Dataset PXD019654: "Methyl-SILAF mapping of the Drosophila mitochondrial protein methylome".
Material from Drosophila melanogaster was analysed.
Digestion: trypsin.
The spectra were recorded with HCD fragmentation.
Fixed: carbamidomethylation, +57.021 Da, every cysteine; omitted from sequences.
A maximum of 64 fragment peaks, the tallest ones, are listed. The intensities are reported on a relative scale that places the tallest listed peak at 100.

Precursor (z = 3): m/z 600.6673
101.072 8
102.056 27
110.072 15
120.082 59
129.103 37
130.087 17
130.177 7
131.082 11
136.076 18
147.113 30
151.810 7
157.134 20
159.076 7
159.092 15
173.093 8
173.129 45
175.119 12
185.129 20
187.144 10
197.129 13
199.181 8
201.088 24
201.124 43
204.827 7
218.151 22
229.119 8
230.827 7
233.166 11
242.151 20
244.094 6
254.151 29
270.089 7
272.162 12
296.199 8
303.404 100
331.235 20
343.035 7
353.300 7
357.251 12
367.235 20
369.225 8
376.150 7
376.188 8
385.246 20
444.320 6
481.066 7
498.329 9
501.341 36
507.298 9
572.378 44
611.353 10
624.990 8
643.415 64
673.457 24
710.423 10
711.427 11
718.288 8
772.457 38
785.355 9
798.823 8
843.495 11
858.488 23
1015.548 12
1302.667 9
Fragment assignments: 147.113 y1, 218.151 y2, 331.235 y3, 444.320 y4, 501.341 y5, 572.378 y6, 643.415 y7, 772.457 y8, 843.495 y9, 1015.548 y11, 1302.667 y14, 185.129 b2, 272.162 b3, 385.246 b4, 498.329 b5, 129.103 y1-H2O, 130.087 y1-NH3, 201.124 y2-NH3, 254.151 b3-H2O, 367.235 b4-H2O, 157.134 a2, 357.251 a4, 131.082 AS-CO internal, 159.076 AS internal, 173.093 AE-CO internal, 201.088 AE internal, 242.151 AGL internal, 244.094 GDA internal, 102.056 imm. E
Assignment: LASIISAEGDAEAAGLLAK
Match probability: 0.99
Theoretical neutral mass: 1798.9676 Da
Mass error: +6.9 ppm
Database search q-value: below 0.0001
Source protein: Prohibitin 1 (Phb1, P24156)
Protein positions: 208-226
Organism: Drosophila melanogaster
Measured neutral mass: 1798.980 Da